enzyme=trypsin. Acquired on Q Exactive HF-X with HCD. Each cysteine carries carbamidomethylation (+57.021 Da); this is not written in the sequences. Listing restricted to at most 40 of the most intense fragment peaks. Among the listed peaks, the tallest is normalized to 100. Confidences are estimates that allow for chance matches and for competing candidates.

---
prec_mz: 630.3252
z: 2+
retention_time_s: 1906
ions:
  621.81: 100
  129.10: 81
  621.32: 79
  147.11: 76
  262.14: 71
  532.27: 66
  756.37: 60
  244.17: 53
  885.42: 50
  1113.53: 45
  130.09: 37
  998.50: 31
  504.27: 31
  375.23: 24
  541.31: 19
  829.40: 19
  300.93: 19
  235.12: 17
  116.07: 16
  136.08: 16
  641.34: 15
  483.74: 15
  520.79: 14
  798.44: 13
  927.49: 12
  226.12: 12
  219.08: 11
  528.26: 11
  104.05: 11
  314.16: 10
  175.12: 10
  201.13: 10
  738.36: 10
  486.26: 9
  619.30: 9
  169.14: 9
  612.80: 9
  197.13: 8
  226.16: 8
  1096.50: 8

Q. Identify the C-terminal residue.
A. K, lysine.

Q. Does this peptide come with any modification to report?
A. No modifications to list.

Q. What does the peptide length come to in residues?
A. The peptide is 10 residues long.

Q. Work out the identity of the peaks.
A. 621.81 p-NH3 2+, 129.10 y1-H2O, 621.32 p-H2O 2+, 147.11 y1, 262.14 y2, 756.37 b6, 885.42 b7, 1113.53 b9, 130.09 y1-NH3, 998.50 b8, 504.27 y4, 375.23 y3, 641.34 b5, 528.26 b4, 738.36 b6-H2O, 486.26 y4-H2O, 619.30 y5, 1096.50 b9-NH3

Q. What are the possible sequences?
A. QRNEIDELDK, 0.99

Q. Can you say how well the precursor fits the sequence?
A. Referenced to the computed m/z of 630.3149, the error is +16.3 ppm.

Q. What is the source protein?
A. Chorismate mutase (CKN69_04955, A0A5F0MFP6, Carnobacterium divergens), residues 5 to 14 (not unique: other genes encoding it, 1).